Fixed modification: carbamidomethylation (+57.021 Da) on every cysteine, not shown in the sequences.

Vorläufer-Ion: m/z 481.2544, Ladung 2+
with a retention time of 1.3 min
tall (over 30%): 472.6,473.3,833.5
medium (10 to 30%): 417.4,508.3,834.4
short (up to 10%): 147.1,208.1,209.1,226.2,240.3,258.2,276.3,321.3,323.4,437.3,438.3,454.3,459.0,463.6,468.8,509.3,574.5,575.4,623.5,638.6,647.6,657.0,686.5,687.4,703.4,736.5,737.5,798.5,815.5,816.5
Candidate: KPLDTMEK, 99%
Elemental formula: C41H72N10O14S
Organism: Trypanosoma brucei
Observed mass: 960.494 Da
Peaks accounted for: 472.6 = prec-H2O²⁺ | 833.5 = y7 | 417.4 = y7²⁺ | 834.4 = y7 13C | 508.3 = y4 | 454.3 = b4 | 736.5 = y6 | 623.5 = y5 | 737.5 = y6 13C | 147.1 = y1 | 798.5 = b7-NH3 | 509.3 = y4 13C

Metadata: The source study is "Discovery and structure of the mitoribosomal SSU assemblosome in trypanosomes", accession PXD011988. The sample originates from Trypanosoma brucei brucei TREU927. Experimental condition: strain: TREU927; material: affinity-purified mitoribosomal small subunit assembly intermediate. Proteins were proteolysed with trypsin. Spectrometer: LTQ Orbitrap Elite. Fragment m/z values are accurate only to about 0.5.